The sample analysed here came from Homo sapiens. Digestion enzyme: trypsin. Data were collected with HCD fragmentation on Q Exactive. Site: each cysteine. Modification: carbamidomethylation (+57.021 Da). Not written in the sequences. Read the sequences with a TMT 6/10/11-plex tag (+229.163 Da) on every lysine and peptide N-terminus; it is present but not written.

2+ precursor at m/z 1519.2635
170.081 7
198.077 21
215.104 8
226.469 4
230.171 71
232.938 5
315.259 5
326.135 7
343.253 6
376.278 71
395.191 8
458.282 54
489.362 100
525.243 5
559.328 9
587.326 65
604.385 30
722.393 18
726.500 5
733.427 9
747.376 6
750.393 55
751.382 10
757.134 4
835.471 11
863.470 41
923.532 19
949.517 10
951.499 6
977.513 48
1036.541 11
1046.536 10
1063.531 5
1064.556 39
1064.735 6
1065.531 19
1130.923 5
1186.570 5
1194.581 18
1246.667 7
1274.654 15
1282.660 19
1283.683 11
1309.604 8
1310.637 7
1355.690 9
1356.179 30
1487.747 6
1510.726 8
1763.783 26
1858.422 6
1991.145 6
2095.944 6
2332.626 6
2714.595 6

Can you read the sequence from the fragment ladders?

For the precursor at m/z 1519.2635 in charge state 2+, the neutral mass is 3036.512 Da.

The y ladder begins at 19.018 (water plus a proton) and is read from the C-terminus:
y1 376.278: +357.260 = K(+229.16)
y2 489.362: +113.084 = L/I
y3 604.385: +115.023 = D
y4 733.427: +129.042 = E
y6 951.499: +218.072 = a mass that would fit A + M(+15.99), or M + S
y7 1065.531: +114.032 = N
y8 1194.581: +129.050 = E
y9 1309.604: +115.023 = D
From the last y ion up to MH+: 1727.92 = a stretch that the mass alone does not identify

b series, read from the N-terminus, beginning at a proton (1.007):
b1 343.253: +342.246 = L/I with the terminal +229.16
b2 458.282: +115.029 = D
b3 587.326: +129.044 = E
b4 750.393: +163.067 = Y
b5 863.470: +113.077 = L/I
b6 977.513: +114.043 = N
b7 1064.556: +87.043 = S

Across the two ladders, b 1064.556 to the complement of y 1309.604: 664.37 = a stretch that the mass alone does not identify

These steps get as far as LDEYLNS[664.37 Da]DEN[218.072 Da]EDLK, leaving the gaps open. L is written for L/I.

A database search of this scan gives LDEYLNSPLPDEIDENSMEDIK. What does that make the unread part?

PLPDEI weighs 664.343, for the gap of 664.37.
SM weighs 218.073, for the gap of 218.072.
Its calculated mass is 3036.489 Da, and the precursor gives 3036.512.

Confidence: near certain, 99%
Identified fragments: y1+ = 376.278; y2+ = 489.362; y3+ = 604.385; y4+ = 733.427; y6+ = 951.499; y7+ = 1065.531; y8+ = 1194.581; y9+ = 1309.604; b1+ = 343.253; b2+ = 458.282; b3+ = 587.326; b4+ = 750.393; b5+ = 863.470; b6+ = 977.513; b7+ = 1064.556; b7-H2O+ = 1046.536; a1+ = 315.259; a3+ = 559.328; a4+ = 722.393; a5+ = 835.471; a6+ = 949.517; p-NH3++ = 1510.726; whole tag = 230.171